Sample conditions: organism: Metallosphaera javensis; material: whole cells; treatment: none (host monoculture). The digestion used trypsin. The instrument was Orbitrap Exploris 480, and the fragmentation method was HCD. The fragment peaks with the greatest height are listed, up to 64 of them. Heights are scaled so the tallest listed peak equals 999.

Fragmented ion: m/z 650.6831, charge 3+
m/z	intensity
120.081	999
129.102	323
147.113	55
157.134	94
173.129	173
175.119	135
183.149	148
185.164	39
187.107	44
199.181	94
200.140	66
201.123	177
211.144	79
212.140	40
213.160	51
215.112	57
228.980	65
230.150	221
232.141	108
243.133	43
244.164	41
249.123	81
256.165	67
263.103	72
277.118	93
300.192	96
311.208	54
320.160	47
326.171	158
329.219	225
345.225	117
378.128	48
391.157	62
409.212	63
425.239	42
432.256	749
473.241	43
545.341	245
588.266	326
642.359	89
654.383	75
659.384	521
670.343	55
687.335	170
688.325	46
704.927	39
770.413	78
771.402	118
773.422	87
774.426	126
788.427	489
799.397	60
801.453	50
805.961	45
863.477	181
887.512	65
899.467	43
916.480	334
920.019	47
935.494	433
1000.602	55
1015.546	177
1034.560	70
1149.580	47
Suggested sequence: TKVPLDFDVFENISLGR, probability 99%
Formula: C89H140N22O27
Error: +0.8 ppm
Observed mass: 1949.027 Da
Peak identities:
| m/z | ion |
|---|---|
| 120.081 | imm(F) |
| 432.256 | y4 |
| 659.384 | y6 |
| 788.427 | y7 |
| 935.494 | y8 |
| 916.480 | b8 |
| 588.266 | internal PLDFD |
| 545.341 | y5 |
| 329.219 | b3 |
| 230.150 | b2 |
| 1015.546 | b9 |
| 201.123 | internal IS |
| 173.129 | internal IS-CO |
| 687.335 | internal PLDFDV |
| 326.171 | internal PLD |
| 183.149 | internal PL-CO |
| 175.119 | y1 |
| 771.402 | y7-NH3 |
| 345.225 | y3 |
| 232.141 | y2 |
| 277.118 | internal FE |
| 642.359 | y6-NH3 |
| 249.123 | internal FE-CO |
| 211.144 | internal PL |
| 770.413 | y7-H2O |
| 654.383 | b6 |
| 263.103 | internal DF |
| 1034.560 | y9 |
| 215.112 | y2-NH3 |
| 311.208 | b3-H2O |
| 801.453 | b7 |
| 378.128 | internal DFD |
| 1149.580 | y10 |
| 473.241 | internal PLDF |
| 425.239 | internal VPLD |
| 212.140 | b2-H2O |